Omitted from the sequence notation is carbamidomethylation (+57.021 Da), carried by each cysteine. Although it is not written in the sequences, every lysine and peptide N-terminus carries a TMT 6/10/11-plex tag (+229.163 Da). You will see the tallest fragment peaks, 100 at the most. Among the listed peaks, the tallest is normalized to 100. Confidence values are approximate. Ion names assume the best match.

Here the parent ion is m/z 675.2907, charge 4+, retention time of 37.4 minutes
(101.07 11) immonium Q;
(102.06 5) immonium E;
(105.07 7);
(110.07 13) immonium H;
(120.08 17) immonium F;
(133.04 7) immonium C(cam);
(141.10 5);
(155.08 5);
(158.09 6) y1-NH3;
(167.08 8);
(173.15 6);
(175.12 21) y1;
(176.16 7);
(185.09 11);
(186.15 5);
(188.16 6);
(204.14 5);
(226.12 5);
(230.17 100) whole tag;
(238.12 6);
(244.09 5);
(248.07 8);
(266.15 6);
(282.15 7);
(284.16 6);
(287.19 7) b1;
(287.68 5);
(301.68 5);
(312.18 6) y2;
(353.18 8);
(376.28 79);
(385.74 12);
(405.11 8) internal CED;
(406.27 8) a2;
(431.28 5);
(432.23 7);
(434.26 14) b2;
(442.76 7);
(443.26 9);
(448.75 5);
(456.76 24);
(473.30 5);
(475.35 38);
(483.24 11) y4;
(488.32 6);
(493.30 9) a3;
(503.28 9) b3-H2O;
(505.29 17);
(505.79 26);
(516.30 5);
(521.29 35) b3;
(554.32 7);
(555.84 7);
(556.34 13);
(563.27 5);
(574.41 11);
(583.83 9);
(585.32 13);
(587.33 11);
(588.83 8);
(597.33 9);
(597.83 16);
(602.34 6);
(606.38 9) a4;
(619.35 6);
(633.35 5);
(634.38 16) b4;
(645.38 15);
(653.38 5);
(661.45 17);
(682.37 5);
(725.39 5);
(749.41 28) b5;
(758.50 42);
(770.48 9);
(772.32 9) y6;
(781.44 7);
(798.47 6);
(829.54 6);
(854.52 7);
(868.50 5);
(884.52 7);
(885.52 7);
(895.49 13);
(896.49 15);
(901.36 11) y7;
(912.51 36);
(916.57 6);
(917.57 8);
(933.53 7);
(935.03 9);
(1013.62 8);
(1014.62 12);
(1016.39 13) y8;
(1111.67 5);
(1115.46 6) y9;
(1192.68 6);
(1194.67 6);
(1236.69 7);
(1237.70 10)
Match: GFSLDQSGASCEDVDECEGNHR (confidence 0.99)
Mods: only the fixed ones
Chemical formula: C104[13C]4H165N32[15N]O44S2
Calculated monoisotopic mass: 2697.1234 Da
Precursor error: +3.8 ppm
Intensity explained: 32%
From protein: Fibrillin-1 (Fbn1, Q61554)
Protein's organism: Mus musculus
Residues the ladder does not order: Q6-D13, C17-E18, G19-N20

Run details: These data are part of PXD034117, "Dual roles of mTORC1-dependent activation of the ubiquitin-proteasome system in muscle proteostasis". The origin of the sample is Mus musculus. Sample conditions: material: skeletal muscle. The proteins underwent trypsin digestion. Instrument of acquisition: Q Exactive HF.